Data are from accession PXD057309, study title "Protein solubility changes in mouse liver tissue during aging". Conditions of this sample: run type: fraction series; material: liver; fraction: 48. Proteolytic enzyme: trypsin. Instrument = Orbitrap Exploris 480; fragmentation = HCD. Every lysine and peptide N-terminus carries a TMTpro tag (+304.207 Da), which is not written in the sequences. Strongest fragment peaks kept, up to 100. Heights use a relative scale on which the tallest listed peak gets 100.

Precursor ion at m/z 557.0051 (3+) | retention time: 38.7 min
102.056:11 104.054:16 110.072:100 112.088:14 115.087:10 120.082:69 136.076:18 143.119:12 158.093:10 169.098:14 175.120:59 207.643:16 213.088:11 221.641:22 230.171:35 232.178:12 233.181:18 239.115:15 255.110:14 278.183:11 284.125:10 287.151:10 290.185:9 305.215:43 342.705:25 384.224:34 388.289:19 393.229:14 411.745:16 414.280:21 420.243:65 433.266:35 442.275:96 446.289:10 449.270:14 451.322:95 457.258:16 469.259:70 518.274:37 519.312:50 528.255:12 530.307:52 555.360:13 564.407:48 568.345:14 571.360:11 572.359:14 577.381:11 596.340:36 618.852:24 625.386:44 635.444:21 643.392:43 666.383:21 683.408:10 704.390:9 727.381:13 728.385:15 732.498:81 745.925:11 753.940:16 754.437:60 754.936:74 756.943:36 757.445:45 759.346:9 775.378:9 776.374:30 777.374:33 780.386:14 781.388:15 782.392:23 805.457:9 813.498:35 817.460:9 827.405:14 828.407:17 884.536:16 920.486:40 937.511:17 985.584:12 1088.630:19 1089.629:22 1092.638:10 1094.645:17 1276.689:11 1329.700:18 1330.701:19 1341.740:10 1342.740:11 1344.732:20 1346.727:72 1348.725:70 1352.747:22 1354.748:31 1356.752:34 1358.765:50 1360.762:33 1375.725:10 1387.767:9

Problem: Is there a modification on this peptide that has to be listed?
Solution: No modifications to list.

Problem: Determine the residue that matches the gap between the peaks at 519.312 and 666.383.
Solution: A difference of 147.071 is observed; it matches phenylalanine (F), residue mass 147.068.

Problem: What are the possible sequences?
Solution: DVFRDPALK
Match confidence: very strong, 99%

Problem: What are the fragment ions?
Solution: y1 = 451.322, y2 = 564.407, y3 = 635.444, y4 = 732.498, y8²⁺ = 625.386, b1 = 420.243, b2 = 519.312, b3 = 666.383, b4²⁺ = 411.745, b5 = 937.511, b5²⁺ = 469.259, b4-NH3 = 805.457, b5-NH3 = 920.486, internal-DPA = 284.125, internal-VFRD = 518.274, imm. R-NH3 = 112.088, imm. F = 120.082, tag ion = 305.215

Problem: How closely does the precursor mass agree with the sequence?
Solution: The deviation from the calculated m/z of 557.0025 is +4.7 ppm.

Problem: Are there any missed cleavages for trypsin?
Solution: 1, located after R4.